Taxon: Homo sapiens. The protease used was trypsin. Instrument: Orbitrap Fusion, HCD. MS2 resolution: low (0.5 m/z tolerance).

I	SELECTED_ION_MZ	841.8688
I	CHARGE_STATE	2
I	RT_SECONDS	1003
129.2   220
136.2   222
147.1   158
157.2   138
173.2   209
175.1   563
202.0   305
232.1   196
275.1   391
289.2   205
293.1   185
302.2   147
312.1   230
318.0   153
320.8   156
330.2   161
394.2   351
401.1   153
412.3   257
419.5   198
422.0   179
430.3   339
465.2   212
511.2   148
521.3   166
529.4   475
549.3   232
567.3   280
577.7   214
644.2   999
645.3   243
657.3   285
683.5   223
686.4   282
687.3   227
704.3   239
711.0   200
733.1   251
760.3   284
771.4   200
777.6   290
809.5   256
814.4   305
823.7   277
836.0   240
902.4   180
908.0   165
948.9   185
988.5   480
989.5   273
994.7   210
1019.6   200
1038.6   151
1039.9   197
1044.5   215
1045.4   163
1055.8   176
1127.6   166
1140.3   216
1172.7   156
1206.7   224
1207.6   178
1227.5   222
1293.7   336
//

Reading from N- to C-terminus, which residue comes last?
Arginine, i.e. R.

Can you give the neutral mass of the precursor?
From (m/z − 1.00728) × 2 we get 1681.723 Da.

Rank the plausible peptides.
SNSTSSMSSGLPEQDR
Assignment confidence: 0.99

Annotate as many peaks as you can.
644.2,y5
175.1,y1
988.5,y9
1293.7,y12
202.0,b2
814.4,y7
989.5,y9 isotope
645.3,y5 isotope
1206.7,y11
289.2,b3
1207.6,y11 isotope
401.1,y3-NH3
157.2,y1-H2O